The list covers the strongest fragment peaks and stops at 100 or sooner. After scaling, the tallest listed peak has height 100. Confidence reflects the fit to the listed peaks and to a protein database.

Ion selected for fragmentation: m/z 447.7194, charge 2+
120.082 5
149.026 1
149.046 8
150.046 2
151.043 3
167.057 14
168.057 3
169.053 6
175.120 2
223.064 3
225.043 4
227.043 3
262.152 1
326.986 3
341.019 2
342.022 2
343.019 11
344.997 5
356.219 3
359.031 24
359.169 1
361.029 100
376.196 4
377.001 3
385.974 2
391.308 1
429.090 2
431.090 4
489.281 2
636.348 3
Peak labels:
175.120  y1 +R
262.152  y2 +S
376.196  y3 +N
489.281  y4 +L
636.348  y5 +F
359.169  y3-17
120.082  Imm-F
Matches:
1. EEFLNSR [fairly confident, 90%]
Modified residues: none; Monoisotopic mass: 893.4243 Da; Mass error: -0.1 ppm; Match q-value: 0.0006; Measured neutral mass: 893.424 Da; Stretches of unproven order: none

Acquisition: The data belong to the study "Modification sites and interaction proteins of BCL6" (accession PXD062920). The sample is from Homo sapiens. Sample conditions: material: BCL6 immunocomplex gel band; extract: BCL6 immunoprecipitation, in-gel trypsin digest; treatment: bait: BCL6. Peptides were produced with trypsin as the protease. Precursors were fragmented using HCD; instrument: Orbitrap Fusion Lumos.